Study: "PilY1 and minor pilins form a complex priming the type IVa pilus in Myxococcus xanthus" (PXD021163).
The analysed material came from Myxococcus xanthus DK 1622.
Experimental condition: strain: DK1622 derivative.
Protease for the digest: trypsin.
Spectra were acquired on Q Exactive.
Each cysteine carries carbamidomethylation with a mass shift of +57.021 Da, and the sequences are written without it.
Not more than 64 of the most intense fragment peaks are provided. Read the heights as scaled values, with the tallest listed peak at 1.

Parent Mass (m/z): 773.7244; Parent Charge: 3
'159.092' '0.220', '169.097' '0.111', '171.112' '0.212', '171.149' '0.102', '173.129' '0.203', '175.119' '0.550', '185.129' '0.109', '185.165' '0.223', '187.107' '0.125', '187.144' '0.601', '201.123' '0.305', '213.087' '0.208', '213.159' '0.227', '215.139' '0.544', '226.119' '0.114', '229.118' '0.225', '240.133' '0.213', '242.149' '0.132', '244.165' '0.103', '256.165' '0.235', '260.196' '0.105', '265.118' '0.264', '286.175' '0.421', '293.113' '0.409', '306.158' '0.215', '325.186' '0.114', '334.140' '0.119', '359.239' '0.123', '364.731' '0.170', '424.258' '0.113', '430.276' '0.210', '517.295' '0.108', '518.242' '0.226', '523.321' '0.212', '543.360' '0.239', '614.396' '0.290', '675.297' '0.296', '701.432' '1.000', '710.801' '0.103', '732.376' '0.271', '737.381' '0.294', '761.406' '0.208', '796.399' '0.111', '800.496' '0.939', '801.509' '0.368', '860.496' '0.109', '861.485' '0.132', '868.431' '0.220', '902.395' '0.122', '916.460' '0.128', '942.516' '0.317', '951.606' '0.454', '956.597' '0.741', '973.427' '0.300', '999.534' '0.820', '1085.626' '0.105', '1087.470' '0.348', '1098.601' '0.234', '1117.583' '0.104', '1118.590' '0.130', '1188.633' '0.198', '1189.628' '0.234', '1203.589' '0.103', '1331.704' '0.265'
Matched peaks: 175.119 is y_1+ | 359.239 is y_3+ | 430.276 is y_4+ | 543.360 is y_5+ | 614.396 is y_6+ | 701.432 is y_7+ | 800.496 is y_8+ | 956.597 is y_10+ | 1085.626 is y_11+ | 902.395 is b_9+ | 973.427 is b_10+ | 1087.470 is b_12+ | 710.801 is b_15++ | 242.149 is int(LGA) | 256.165 is int(GVV) | 286.175 is int(VVS) | 334.140 is int(GFE)
Hits:
* SMTGHM(+15.99)LGAAGGFEGVVSALALAR (confidence 0.80)
* SM(+15.99)TGHMLGAAGGFEGVVSALALAR (confidence 0.20)
The doubt is over which residue is modified.
Source protein: 3-oxoacyl-[acyl-carrier-protein] synthase 2 (fabF, Q1D343)
Protein's organism: Myxococcus xanthus
Observed mass: 2318.151 Da